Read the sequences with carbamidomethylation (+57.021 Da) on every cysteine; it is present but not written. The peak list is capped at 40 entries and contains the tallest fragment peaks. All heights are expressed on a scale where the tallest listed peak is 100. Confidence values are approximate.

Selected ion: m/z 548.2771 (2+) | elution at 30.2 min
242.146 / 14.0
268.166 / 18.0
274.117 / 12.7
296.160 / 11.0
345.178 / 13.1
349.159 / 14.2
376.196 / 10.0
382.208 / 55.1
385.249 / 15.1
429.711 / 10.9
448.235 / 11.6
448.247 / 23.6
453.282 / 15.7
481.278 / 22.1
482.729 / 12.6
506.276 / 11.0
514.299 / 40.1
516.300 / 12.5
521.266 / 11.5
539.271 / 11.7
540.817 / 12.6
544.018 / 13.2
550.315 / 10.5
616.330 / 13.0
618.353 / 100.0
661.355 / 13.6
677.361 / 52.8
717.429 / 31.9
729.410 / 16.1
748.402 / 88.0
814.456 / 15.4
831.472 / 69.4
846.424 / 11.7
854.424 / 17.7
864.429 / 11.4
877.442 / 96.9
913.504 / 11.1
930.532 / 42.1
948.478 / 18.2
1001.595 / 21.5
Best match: FAEAYEPLR
Chance of being right: 0.99
PTMs: none
Precursor mass error: -0.0 ppm
Bond coverage: 5 of 8
Ions assigned: 514.299 -> y(4) | 539.271 -> precursor-H2O^2 | 677.361 -> y(5) | 748.402 -> y(6) | 877.442 -> y(7) | 948.478 -> y(8)

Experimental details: The sample is from Caulobacter vibrioides NA1000. Recorded for this sample: strain: NA1000; material: whole cells. Digestion protease: trypsin. Acquisition was done on timsTOF Pro.